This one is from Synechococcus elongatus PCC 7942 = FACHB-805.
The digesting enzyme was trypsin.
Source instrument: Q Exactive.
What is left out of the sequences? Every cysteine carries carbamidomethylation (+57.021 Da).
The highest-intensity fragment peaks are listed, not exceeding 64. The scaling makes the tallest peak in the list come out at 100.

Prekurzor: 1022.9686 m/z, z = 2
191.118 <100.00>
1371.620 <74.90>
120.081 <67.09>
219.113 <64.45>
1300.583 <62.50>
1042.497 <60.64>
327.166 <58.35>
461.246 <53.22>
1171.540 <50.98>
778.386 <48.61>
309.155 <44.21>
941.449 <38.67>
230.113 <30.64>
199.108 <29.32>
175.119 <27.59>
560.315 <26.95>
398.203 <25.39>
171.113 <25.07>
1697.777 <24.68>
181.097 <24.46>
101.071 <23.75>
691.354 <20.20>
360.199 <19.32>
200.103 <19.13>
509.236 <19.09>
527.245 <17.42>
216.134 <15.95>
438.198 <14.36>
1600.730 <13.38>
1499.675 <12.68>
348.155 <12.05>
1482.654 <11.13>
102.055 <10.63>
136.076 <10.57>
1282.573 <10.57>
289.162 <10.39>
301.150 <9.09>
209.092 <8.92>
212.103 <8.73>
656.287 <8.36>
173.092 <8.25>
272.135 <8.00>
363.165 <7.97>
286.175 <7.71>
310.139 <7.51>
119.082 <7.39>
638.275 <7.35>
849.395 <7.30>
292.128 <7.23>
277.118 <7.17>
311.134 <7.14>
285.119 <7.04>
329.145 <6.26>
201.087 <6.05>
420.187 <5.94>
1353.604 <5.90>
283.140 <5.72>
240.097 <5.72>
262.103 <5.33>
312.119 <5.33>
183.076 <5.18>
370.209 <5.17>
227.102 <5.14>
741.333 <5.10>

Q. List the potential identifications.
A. AFEPTQAEETYSMVTANR (confidence 99%)

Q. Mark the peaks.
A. y1+ 175.119 | y2+ 289.162 | y3+ 360.199 | y4+ 461.246 | y5+ 560.315 | y6+ 691.354 | y7+ 778.386 | y8+ 941.449 | y9+ 1042.497 | y10+ 1171.540 | y11+ 1300.583 | y12+ 1371.620 | y13+ 1499.675 | y14+ 1600.730 | y15+ 1697.777 | y15++ 849.395 | b2+ 219.113 | b3+ 348.155 | y2-NH3+ 272.135 | y11-H2O+ 1282.573 | y12-H2O+ 1353.604 | y13-NH3+ 1482.654 | y13-H2O++ 741.333 | a2+ 191.118 | internal PT-CO 171.113 | internal TA 173.092 | internal PT-H2O 181.097 | internal AE-H2O 183.076 | internal PT 199.108 | internal QA 200.103 | internal AE 201.087 | internal EP-H2O 209.092 | internal TQ-H2O 212.103 | internal EP 227.102 | internal TQ 230.113 | internal FE 277.118 | internal TQA-H2O 283.140 | internal TQA 301.150 | internal PTQ-H2O 309.155 | internal QAE-H2O 311.134 | internal PTQ 327.166 | internal QAE 329.145 | internal PTQA 398.203 | internal PTQAE 527.245 | internal PTQAEE 656.287 | Q immonium 101.071 | E immonium 102.055 | F immonium 120.081 | Y immonium 136.076

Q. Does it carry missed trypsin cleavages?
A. No.

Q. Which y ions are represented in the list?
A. y1, y2, y3, y4, y5, y6, y7, y8, y9, y10, y11, y12, y13, y14 and y15.